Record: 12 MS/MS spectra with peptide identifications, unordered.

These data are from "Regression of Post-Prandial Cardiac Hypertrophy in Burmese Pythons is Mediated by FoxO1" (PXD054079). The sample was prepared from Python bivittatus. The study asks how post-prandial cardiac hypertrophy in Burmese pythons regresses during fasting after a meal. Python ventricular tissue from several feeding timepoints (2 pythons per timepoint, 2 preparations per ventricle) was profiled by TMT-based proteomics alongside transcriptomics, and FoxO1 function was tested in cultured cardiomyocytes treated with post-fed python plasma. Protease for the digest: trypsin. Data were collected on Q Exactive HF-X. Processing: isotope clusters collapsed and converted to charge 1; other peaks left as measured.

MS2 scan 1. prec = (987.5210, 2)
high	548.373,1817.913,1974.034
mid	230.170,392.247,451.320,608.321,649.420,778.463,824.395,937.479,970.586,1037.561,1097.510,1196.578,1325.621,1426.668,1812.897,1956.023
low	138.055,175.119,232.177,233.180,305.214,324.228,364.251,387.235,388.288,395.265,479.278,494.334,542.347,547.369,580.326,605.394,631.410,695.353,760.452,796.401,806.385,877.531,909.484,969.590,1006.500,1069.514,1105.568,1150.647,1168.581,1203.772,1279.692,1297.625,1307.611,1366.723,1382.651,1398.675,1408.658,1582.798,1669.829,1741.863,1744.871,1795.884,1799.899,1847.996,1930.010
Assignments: 451.32 = y1; 548.37 = y2; 649.42 = y3; 778.46 = y4; 877.53 = y5; 1037.56 = y6; 1150.65 = y7; 1279.69 = y8; 1366.72 = y9; 1582.80 = y11; 392.25 = b1; 479.28 = b2; 608.32 = b3; 695.35 = b4; 824.40 = b5; 937.48 = b6; 1097.51 = b7; 1196.58 = b8; 1325.62 = b9; 1426.67 = b10; 631.41 = y3-H2O; 760.45 = y4-H2O; 806.39 = b5-H2O; 1307.61 = b9-H2O; 1408.66 = b10-H2O; 364.25 = a1; 580.33 = a3; 796.40 = a5; 909.48 = a6; 1069.51 = a7; 1168.58 = a8; 1297.63 = a9; 1398.68 = a10; 1974.03 = precursor; 305.21 = intact tag
Match: [TMTpro]-SSESELC[Carbamidomethyl]VETPK[TMTpro]
Confidence: confident, 99%

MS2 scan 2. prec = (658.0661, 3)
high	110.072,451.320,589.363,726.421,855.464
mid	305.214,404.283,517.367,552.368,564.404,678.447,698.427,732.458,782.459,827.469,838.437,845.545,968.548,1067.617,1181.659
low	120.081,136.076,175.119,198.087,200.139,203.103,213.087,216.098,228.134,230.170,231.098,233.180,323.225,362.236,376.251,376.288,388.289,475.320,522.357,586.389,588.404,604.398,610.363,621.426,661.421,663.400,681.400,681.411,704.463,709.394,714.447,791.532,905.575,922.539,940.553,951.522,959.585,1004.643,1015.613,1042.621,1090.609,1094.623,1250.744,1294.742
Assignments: 451.32 = y1; 564.40 = y2; 678.45 = y3; 791.53 = y4; 905.58 = y5; 1004.64 = y6; 362.24 = b1; 475.32 = b2; 589.36 = b3; 726.42 = b4; 855.46 = b5; 968.55 = b6; 1067.62 = b7; 1181.66 = b8; 1294.74 = b9; 661.42 = y3-NH3; 709.39 = b4-NH3; 838.44 = b5-NH3; 951.52 = b6-NH3; 698.43 = a4; 827.47 = a5; 940.55 = a6; 200.14 = internal IN-CO; 228.13 = internal IN; 110.07 = Imm-H; 305.21 = intact tag
Match: [TMTpro]-GINHEIVNINLK[TMTpro]
Confidence: confident, 99%

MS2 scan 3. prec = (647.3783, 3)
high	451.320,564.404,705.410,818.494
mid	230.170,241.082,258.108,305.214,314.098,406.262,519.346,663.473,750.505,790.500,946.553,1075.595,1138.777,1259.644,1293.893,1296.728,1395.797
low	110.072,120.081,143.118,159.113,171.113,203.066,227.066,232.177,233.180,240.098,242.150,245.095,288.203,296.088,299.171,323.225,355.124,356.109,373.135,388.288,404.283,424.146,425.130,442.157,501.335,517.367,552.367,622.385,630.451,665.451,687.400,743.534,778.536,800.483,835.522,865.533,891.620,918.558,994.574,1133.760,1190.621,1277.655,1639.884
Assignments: 451.32 = y1; 564.40 = y2; 663.47 = y3; 750.51 = y4; 865.53 = y5; 994.57 = y6; 406.26 = b1; 519.35 = b2; 705.41 = b4; 818.49 = b5; 946.55 = b6; 1075.60 = b7; 1190.62 = b8; 1277.66 = b9; 501.34 = b2-H2O; 687.40 = b4-H2O; 800.48 = b5-H2O; 1259.64 = b9-H2O; 790.50 = a5; 918.56 = a6; 143.12 = internal GL-CO; 171.11 = internal GL; 203.07 = internal DS; 240.10 = internal QE-H2O; 242.15 = internal LQ; 258.11 = internal QE; 299.17 = internal GLQ; 355.12 = internal QED-H2O; 373.14 = internal QED; 305.21 = intact tag
Match: [TMTpro]-TIEGLQEDSVLK[TMTpro]
Confidence: confident, 99%

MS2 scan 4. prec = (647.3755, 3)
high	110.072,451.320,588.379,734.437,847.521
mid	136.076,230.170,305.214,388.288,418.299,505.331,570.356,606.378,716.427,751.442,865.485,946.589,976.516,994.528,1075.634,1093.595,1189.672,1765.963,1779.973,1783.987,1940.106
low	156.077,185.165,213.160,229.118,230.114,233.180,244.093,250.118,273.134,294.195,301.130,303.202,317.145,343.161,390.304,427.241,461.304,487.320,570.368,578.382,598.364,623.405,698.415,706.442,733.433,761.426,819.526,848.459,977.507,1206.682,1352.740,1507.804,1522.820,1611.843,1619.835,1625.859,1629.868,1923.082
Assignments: 451.32 = y1; 588.38 = y2; 751.44 = y3; 865.49 = y4; 994.53 = y5; 1093.60 = y6; 1206.68 = y7; 1522.82 = y10; 418.30 = b1; 505.33 = b2; 606.38 = b3; 734.44 = b4; 847.52 = b5; 946.59 = b6; 1075.63 = b7; 1189.67 = b8; 1352.74 = b9; 570.37 = y2-H2O; 733.43 = y3-H2O; 848.46 = y4-NH3; 976.52 = y5-H2O; 977.51 = y5-NH3; 487.32 = b2-H2O; 716.43 = b4-H2O; 390.30 = a1; 578.38 = a3; 706.44 = a4; 819.53 = a5; 1940.11 = precursor; 185.17 = internal LV-CO; 213.16 = internal LV; 229.12 = internal VE; 230.11 = internal TQ; 244.09 = internal EN; 273.13 = internal YH-CO; 301.13 = internal YH; 317.15 = internal STQ; 343.16 = internal VEN; 110.07 = Imm-H; 136.08 = Imm-Y; 305.21 = intact tag
Match: [TMTpro]-LSTQLVENYHK[TMTpro]
Confidence: confident, 99%

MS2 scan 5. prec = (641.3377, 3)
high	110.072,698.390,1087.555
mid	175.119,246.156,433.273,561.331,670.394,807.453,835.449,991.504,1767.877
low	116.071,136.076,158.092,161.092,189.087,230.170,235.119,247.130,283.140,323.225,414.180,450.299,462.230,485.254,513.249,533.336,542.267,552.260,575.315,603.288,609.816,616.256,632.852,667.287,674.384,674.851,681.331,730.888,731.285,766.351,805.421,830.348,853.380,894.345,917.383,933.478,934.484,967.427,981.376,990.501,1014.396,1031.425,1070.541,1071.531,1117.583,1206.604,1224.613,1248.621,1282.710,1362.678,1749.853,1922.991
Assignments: 175.12 = y1; 246.16 = y2; 462.23 = y4; 575.32 = y5; 674.38 = y6; 805.42 = y7; 933.48 = y8; 990.50 = y9; 1087.56 = y10; 1224.61 = y11; 433.27 = b1; 561.33 = b2; 698.39 = b3; 835.45 = b4; 1117.58 = b7; 1248.62 = b8; 730.89 = b10++; 158.09 = y1-NH3; 1206.60 = y11-H2O; 533.34 = a2; 670.39 = a3; 807.45 = a4; 235.12 = internal HP; 283.14 = internal PGQ; 414.18 = internal PGQM; 513.25 = internal PGQMV; 110.07 = Imm-H; 934.48 = y8 iso1
Match: [TMTpro]-QQHHPGQMVLSEAR
Confidence: confident, 99%

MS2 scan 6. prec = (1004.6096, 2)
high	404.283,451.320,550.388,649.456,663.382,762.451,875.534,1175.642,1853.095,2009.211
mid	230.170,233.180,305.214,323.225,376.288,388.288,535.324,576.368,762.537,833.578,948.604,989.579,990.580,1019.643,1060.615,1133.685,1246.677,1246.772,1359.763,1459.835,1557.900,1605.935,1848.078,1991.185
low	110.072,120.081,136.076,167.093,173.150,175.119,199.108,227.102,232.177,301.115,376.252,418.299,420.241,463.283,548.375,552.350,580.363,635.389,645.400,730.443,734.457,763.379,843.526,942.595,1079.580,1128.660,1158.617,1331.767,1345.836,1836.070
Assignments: 451.32 = y1; 550.39 = y2; 649.46 = y3; 762.54 = y4; 833.58 = y5; 948.60 = y6; 1019.64 = y7; 1133.69 = y8; 1246.77 = y9; 1345.84 = y10; 404.28 = b1; 535.32 = b2; 663.38 = b3; 762.45 = b4; 875.53 = b5; 989.58 = b6; 1060.62 = b7; 1175.64 = b8; 1246.68 = b9; 1359.76 = b10; 1557.90 = b12; 1158.62 = b8-NH3; 376.29 = a1; 635.39 = a3; 734.46 = a4; 1331.77 = a10; 301.12 = internal NAD; 305.21 = intact tag
Match: [TMTpro]-VMQVLNADAIVVK[TMTpro]
Confidence: confident, 99%

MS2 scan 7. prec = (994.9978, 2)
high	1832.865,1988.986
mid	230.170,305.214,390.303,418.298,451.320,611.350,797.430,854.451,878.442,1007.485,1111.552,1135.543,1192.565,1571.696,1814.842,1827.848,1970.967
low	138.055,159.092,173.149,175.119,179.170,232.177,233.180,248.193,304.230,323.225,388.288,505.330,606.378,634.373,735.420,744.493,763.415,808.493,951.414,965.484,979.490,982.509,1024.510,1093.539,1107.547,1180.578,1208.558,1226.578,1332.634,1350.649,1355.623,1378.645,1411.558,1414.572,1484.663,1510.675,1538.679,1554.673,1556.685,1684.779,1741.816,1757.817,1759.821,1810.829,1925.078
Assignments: 451.32 = y1; 611.35 = y2; 797.43 = y3; 854.45 = y4; 982.51 = y5; 1111.55 = y6; 1226.58 = y7; 1355.62 = y8; 1484.66 = y9; 1571.70 = y10; 418.30 = b1; 505.33 = b2; 634.37 = b3; 763.42 = b4; 878.44 = b5; 1007.49 = b6; 1135.54 = b7; 1192.57 = b8; 1378.65 = b9; 1538.68 = b10; 965.48 = y5-NH3; 1093.54 = y6-H2O; 1208.56 = y7-H2O; 1554.67 = y10-NH3; 390.30 = a1; 606.38 = a3; 735.42 = a4; 979.49 = a6; 1107.55 = a7; 1350.65 = a9; 1510.68 = a10; 1988.99 = precursor; 159.09 = Imm-W; 305.21 = intact tag
Match: [TMTpro]-ISEEDEQGWC[Carbamidomethyl]K[TMTpro]
Confidence: confident, 99%

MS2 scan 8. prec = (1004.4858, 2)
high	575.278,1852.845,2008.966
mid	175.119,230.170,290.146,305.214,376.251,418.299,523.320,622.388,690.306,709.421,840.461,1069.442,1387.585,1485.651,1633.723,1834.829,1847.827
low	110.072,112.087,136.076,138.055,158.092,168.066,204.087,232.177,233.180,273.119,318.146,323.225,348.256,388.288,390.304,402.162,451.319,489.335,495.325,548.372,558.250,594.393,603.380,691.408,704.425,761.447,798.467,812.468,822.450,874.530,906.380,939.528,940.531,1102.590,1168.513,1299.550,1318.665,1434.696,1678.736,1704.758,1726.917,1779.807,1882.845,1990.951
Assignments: 175.12 = y1; 290.15 = y2; 575.28 = y5; 690.31 = y6; 906.38 = y8; 1069.44 = y9; 1168.51 = y10; 1299.55 = y11; 1485.65 = y13; 376.25 = b1; 523.32 = b2; 622.39 = b3; 709.42 = b4; 840.46 = b5; 939.53 = b6; 1102.59 = b7; 1318.67 = b9; 158.09 = y1-NH3; 273.12 = y2-NH3; 402.16 = y3-NH3; 558.25 = y5-NH3; 691.41 = b4-H2O; 822.45 = b5-H2O; 348.26 = a1; 495.33 = a2; 594.39 = a3; 812.47 = a5; 318.15 = internal VSM; 112.09 = Imm-R-NH3; 136.08 = Imm-Y; 305.21 = intact tag; 940.53 = b6 iso1
Match: [TMTpro]-AFVSMVYSEDGVEDR
Confidence: confident, 99%

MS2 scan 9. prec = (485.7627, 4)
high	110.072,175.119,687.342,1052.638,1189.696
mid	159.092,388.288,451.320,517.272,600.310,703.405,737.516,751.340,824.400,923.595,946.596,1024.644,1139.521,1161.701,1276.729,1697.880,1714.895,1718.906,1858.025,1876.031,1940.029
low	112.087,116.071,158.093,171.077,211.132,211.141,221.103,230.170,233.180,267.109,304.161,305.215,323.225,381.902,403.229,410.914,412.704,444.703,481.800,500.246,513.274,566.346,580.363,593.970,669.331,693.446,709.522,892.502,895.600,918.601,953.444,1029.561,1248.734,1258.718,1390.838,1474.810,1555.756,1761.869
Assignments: 175.12 = y1; 304.16 = y2; 403.23 = y3; 517.27 = y4; 751.34 = y6; 444.70 = y7++; 737.52 = b1; 923.60 = b2; 1052.64 = b3; 1189.70 = b4; 1276.73 = b5; 513.27 = b7+++; 158.09 = y1-NH3; 500.25 = y4-NH3; 600.31 = y5-CH4SO; 687.34 = y6-CH4SO; 824.40 = y7-CH4SO; 412.70 = y7-CH4SO++; 953.44 = y8-CH4SO; 1139.52 = y9-CH4SO; 1258.72 = b5-H2O; 709.52 = a1; 895.60 = a2; 1024.64 = a3; 1161.70 = a4; 1248.73 = a5; 1940.03 = precursor; 267.11 = internal EH; 110.07 = Imm-H; 112.09 = Imm-R-NH3; 159.09 = Imm-W; 305.22 = intact tag
Match: [TMTpro]-K[TMTpro]WEHSM[Oxidation]NVER
Confidence: confident, 99%

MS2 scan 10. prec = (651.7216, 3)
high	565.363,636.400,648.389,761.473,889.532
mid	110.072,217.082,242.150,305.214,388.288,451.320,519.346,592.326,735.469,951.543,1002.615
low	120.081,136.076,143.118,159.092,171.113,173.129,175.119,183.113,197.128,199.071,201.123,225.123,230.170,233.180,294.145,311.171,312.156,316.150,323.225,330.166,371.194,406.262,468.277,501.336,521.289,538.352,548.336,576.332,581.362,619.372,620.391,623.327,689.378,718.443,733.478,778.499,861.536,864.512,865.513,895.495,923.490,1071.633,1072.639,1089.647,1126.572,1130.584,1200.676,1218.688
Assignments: 451.32 = y1; 565.36 = y2; 636.40 = y3; 735.47 = y4; 864.51 = y5; 951.54 = y6; 406.26 = b1; 519.35 = b2; 648.39 = b3; 761.47 = b4; 889.53 = b5; 1002.62 = b6; 1089.65 = b7; 1218.69 = b8; 548.34 = y2-NH3; 619.37 = y3-NH3; 718.44 = y4-NH3; 501.34 = b2-H2O; 1071.63 = b7-H2O; 1200.68 = b8-H2O; 620.39 = a3; 733.48 = a4; 861.54 = a5; 143.12 = internal VA-CO; 171.11 = internal VA; 173.13 = internal IS-CO; 183.11 = internal IS-H2O; 199.07 = internal SE-H2O; 201.12 = internal IS; 217.08 = internal SE; 242.15 = internal LQ; 312.16 = internal ISE-H2O; 316.15 = internal SEV; 330.17 = internal ISE; 371.19 = internal ELQ; 305.21 = intact tag
Match: [TMTpro]-TIELQISEVANK[TMTpro]
Confidence: confident, 99%

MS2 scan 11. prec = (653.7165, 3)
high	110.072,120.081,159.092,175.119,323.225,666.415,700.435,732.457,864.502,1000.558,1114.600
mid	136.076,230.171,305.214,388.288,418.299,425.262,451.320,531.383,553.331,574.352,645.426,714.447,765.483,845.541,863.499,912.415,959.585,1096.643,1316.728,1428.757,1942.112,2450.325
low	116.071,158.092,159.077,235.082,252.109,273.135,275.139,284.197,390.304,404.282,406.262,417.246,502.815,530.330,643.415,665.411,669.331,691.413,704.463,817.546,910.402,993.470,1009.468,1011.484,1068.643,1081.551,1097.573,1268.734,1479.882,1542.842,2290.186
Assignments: 175.12 = y1; 417.25 = y3; 530.33 = y4; 643.42 = y5; 700.44 = y6; 863.50 = y7; 1000.56 = y8; 1114.60 = y9; 1428.76 = y12; 418.30 = b1; 531.38 = b2; 645.43 = b3; 732.46 = b4; 845.54 = b5; 959.59 = b6; 1096.64 = b7; 1316.73 = b9; 158.09 = y1-NH3; 1097.57 = y9-NH3; 714.45 = b4-H2O; 390.30 = a1; 704.46 = a4; 817.55 = a5; 1068.64 = a7; 252.11 = internal NH; 284.20 = internal GLL; 110.07 = Imm-H; 136.08 = Imm-Y; 305.21 = intact tag
Match: [TMTpro]-LINSINHYGLLIER
Confidence: confident, 99%

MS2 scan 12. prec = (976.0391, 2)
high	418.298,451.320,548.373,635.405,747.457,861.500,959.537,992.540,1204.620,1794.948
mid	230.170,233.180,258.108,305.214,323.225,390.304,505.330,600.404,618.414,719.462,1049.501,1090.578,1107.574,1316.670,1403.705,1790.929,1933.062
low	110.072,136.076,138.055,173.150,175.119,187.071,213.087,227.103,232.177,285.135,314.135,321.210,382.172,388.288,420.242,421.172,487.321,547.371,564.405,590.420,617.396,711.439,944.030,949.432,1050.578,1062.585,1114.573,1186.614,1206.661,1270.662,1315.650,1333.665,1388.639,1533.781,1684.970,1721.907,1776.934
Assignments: 451.32 = y1; 548.37 = y2; 635.41 = y3; 861.50 = y5; 992.54 = y6; 1107.57 = y7; 1204.62 = y8; 1333.67 = y9; 1533.78 = y11; 418.30 = b1; 505.33 = b2; 618.41 = b3; 747.46 = b4; 959.54 = b6; 1090.58 = b7; 1316.67 = b9; 1403.71 = b10; 617.40 = y3-H2O; 1186.61 = y8-H2O; 1315.65 = y9-H2O; 487.32 = b2-H2O; 600.40 = b3-H2O; 390.30 = a1; 590.42 = a3; 719.46 = a4; 1062.59 = a7; 213.09 = internal PD; 227.10 = internal EP; 314.14 = internal PES; 305.21 = intact tag
Match: [TMTpro]-LSLEPDMPESPK[TMTpro]
Confidence: confident, 99%